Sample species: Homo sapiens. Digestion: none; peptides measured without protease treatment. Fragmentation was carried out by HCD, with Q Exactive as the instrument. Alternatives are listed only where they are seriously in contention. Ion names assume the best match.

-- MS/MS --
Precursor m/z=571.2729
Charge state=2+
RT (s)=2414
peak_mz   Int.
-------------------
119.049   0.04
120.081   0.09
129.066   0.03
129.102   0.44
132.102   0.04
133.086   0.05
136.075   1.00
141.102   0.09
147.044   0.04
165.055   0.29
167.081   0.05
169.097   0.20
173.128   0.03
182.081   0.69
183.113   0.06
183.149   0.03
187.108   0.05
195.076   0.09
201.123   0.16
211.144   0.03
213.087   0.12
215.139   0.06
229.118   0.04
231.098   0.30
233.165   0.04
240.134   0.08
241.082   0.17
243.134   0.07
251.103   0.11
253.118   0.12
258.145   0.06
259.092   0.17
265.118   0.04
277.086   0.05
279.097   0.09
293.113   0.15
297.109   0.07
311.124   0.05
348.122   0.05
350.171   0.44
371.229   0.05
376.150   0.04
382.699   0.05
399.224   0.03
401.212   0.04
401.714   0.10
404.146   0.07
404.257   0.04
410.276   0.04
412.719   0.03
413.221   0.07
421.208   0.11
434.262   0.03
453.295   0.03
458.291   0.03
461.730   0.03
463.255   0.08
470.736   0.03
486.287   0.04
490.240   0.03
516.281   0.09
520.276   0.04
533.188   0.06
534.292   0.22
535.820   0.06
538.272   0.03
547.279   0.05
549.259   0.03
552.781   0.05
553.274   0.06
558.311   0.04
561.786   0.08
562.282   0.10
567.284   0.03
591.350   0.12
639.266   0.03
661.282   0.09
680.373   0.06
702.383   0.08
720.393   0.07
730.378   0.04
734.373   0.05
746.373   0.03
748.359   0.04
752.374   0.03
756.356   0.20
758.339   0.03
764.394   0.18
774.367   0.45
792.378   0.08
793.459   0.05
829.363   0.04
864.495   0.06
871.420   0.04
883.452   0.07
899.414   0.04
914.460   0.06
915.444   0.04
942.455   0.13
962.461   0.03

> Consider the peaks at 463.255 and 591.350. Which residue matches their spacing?
That is a gap of 128.095, so it matches lysine (K) (residue mass 128.095).

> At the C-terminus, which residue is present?
Tyrosine, Y.

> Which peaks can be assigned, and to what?
y1 at 182.081; y2 at 253.118; y3 at 350.171; y4 at 463.255; y5 at 591.350; y6 at 720.393; y7 at 883.452; b2 at 259.092; b6 at 792.378; y6-H2O at 702.383; b2-H2O at 241.082; b3-H2O at 404.146; b4-H2O at 533.188; b5-H2O at 661.282; b6-H2O at 774.367; b7-H2O at 871.420; b8-H2O at 942.455; a2 at 231.098; int. PA-CO at 141.102; int. PA at 169.097; int. LP-CO at 183.149; int. LP at 211.144; int. EK-H2O at 240.134; int. EK at 258.145; int. EY-CO at 265.118; int. EY at 293.113; int. EKL at 371.229; int. KLPA at 410.276; int. YEK at 421.208; int. YEKL at 534.292; imm. Y at 136.075

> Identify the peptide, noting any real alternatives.
EEYEKLPAY
Reliability: confident

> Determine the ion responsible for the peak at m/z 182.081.
The peak at m/z 182.081 is assigned to y1, which represents the last residue (Y), charge 1+.

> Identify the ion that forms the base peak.
Ion imm. Y is the peak at m/z 136.075: the immonium ion of tyrosine.

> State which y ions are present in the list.
y1, y2, y3, y4, y5, y6 and y7.

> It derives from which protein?
Phosphatidate phosphatase LPIN2 (LPIN2, Q92539), residues 94 to 102.